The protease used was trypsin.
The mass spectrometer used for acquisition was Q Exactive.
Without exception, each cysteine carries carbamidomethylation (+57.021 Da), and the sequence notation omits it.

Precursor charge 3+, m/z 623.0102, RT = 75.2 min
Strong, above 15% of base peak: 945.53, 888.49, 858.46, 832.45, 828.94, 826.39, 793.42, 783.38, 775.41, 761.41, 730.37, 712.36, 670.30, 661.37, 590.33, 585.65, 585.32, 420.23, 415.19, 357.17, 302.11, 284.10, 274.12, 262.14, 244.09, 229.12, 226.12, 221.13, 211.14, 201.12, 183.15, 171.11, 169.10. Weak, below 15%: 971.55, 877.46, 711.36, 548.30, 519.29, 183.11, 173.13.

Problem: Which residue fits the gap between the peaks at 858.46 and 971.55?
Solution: Observed difference: 113.09. Matching residue: leucine or isoleucine (L/I). Residue mass: 113.08.

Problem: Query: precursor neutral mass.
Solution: Applying (m/z − 1.00728) × 3 yields 1866.009 Da.

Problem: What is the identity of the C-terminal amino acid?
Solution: That is lysine (K).

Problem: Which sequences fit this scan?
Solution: {"LPAGTVEDLLKPENKDK": "99%"}

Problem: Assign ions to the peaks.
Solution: 730.37 [y(6)+]; 357.17 [y(6)-NH3++]; 828.94 [y(15)++]; 183.15 [a(2)+]; 858.46 [y(7)+]; 793.42 [y(14)++]; 712.36 [y(6)-H2O+]; 211.14 [b(2)+]; 226.12 [int(PAG)]; 262.14 [y(2)+]; 783.38 [b(8)+]; 877.46 [y(16)++]; 971.55 [y(8)+]

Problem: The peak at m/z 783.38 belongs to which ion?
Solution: The m/z 783.38 peak is b(8)+, meaning the first 8 residues (LPAGTVED), charge 1+.